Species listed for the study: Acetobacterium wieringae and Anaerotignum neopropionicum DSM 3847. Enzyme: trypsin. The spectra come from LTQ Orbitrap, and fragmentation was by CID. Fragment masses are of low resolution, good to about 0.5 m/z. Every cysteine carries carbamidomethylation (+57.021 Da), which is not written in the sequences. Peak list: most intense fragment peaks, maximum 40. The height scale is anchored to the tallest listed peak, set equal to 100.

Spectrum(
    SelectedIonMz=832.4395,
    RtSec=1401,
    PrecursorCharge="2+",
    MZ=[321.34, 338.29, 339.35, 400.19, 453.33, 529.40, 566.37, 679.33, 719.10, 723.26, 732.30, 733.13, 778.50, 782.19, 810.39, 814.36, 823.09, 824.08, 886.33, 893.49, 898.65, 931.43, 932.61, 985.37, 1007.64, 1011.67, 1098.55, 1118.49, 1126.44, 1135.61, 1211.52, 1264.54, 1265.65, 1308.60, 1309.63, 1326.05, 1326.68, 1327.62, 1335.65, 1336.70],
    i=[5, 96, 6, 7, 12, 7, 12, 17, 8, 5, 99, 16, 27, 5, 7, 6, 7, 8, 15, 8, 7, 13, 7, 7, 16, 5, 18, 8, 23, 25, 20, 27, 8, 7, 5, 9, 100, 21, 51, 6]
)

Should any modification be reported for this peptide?
No modifications to list.

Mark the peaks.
{"338.29": "y2+", "453.33": "y3+", "566.37": "y4+", "679.33": "y5+", "778.50": "y6+", "893.49": "y7+", "1007.64": "y8+", "1135.61": "y9+", "1264.54": "y10+", "1335.65": "y11+", "732.30": "y12++", "782.19": "y13++", "400.19": "b4+", "529.40": "b5+", "886.33": "b8+", "985.37": "b9+", "1098.55": "b10+", "1211.52": "b11+", "1326.68": "b12+", "321.34": "y2-NH3+", "1118.49": "y9-NH3+", "1308.60": "b12-H2O+", "1265.65": "y10+ M+1", "1327.62": "b12+ M+1", "1336.70": "y11+ M+1"}

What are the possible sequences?
TVKAEQNDVIIDYR
Confidence: 99%